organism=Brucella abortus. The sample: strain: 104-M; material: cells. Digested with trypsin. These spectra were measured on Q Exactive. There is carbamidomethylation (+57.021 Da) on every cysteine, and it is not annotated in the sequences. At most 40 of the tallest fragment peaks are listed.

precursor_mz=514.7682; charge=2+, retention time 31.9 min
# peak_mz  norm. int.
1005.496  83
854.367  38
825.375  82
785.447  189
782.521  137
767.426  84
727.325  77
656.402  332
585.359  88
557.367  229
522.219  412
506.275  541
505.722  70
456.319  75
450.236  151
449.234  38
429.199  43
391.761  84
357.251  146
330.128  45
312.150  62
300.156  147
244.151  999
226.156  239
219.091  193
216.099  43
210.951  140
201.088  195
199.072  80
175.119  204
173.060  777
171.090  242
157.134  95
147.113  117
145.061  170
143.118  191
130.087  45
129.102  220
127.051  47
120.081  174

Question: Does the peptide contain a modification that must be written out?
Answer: No reportable modification.

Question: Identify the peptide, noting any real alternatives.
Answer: DGAEAEVLPK (prob. 99%)

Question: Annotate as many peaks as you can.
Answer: 147.11 y1 +K, 357.25 y3 +LP, 456.32 y4 +V, 585.36 y5 +E, 656.40 y6 +A, 785.45 y7 +E, 129.10 y1-H2O, 130.09 y1-NH3, 226.16 y2-H2O, 767.43 y7-H2O, 145.06 a2, 216.10 a3

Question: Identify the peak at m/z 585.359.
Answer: The peak at m/z 585.359 belongs to y5, i.e. the last 5 residues (EVLPK), charge 1+.